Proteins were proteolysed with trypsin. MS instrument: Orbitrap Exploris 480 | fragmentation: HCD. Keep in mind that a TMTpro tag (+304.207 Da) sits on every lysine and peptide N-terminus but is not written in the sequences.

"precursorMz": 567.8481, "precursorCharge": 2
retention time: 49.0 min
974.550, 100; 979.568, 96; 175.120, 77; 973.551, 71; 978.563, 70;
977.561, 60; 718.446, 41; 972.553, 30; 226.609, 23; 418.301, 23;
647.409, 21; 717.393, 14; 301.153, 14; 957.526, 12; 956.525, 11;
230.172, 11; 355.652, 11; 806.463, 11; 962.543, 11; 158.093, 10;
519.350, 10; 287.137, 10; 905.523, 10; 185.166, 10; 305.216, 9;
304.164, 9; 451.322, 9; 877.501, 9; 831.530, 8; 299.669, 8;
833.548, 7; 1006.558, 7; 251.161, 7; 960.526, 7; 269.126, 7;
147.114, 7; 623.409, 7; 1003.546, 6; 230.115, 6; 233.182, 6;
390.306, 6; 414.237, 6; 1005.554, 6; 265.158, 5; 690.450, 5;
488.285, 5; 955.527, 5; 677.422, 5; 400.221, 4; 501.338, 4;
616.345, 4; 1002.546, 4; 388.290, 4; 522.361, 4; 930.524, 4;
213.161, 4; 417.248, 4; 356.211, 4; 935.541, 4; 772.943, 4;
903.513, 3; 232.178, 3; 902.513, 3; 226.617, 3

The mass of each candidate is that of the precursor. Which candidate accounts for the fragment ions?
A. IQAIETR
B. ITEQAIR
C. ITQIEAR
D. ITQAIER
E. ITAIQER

Option D.

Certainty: 99%
Matched peaks: y1 = 175.120; y2 = 304.164; y3 = 417.248; y4 = 488.285; y5 = 616.345; y6 = 717.393; b1 = 418.301; b2 = 519.350; b3 = 647.409; b4 = 718.446; b5 = 831.530; y1-NH3 = 158.093; y2-NH3 = 287.137; y3-NH3 = 400.221; y5-H2O^2 = 299.669; b2-H2O = 501.338; a1 = 390.306; a4 = 690.450; int(TQA) = 301.153; int(TQAI) = 414.237; tag ion = 305.216